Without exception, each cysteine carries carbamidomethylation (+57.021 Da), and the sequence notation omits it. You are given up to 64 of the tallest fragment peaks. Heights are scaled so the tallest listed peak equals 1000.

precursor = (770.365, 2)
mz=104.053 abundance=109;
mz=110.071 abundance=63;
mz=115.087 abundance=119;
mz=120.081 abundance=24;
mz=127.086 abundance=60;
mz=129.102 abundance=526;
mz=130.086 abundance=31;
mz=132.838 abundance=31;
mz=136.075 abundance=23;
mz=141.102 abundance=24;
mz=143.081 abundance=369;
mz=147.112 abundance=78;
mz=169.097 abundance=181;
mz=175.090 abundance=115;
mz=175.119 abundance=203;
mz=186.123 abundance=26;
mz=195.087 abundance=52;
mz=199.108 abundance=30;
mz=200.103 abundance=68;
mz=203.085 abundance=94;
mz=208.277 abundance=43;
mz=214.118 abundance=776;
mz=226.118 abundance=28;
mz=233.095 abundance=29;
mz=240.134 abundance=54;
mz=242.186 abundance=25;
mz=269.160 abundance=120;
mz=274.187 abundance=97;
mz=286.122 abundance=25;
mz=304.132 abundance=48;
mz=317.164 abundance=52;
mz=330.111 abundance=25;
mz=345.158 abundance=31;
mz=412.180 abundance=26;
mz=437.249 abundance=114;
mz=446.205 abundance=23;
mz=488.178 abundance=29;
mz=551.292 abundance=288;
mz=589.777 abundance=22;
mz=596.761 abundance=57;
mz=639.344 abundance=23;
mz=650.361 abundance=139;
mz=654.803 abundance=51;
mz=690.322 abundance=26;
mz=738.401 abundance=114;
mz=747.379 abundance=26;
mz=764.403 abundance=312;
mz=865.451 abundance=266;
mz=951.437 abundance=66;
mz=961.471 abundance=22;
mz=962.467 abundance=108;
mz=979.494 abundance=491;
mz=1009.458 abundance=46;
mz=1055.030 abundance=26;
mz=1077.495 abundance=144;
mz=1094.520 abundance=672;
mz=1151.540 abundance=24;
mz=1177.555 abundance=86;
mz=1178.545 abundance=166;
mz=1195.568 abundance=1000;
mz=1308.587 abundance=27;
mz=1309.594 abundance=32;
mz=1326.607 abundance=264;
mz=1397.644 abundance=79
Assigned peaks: 175.119: y1 +R; 274.187: y2 +V; 437.249: y3 +Y; 551.292: y4 +N; 650.361: y5 +V; 764.403: y6 +N; 865.451: y7 +T; 979.494: y8 +N; 1094.520: y9 +D; 1195.568: y10 +T; 1326.607: y11 +M; 1397.644: y12 +A; 143.081: b2 +AA; 214.118: b3 +A; 345.158: b4 +M; 446.205: b5 +T; 747.379: y6-NH3; 962.467: y8-NH3; 1077.495: y9-NH3; 1177.555: y10-H2O; 1178.545: y10-NH3; 589.777: y10-NH3++; 1308.587: y11-H2O; 654.803: y11-H2O++; 690.322: y12-H2O++; 115.087: a2; 186.123: a3; 317.164: a4; 175.090: int(AM-CO); 203.085: int(AM); 233.095: int(MT); 286.122: int(AMT-H2O); 304.132: int(AMT); 104.053: immonium M; 136.075: immonium Y; 1309.594: y11-H2O iso1
Best candidate: AAAMTDNTNVNYVR [99%]
Modified residues: none | Cleavages seen: 12 of 13 | Species: Homo sapiens | Measured neutral mass: 1538.715 Da | Order not shown by the fragments: none

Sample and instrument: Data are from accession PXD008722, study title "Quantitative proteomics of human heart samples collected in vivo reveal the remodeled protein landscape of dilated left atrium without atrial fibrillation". The sample analysed here came from Homo sapiens. Enzymatic digestion was performed using trypsin. Instrument = Q Exactive; fragmentation = HCD.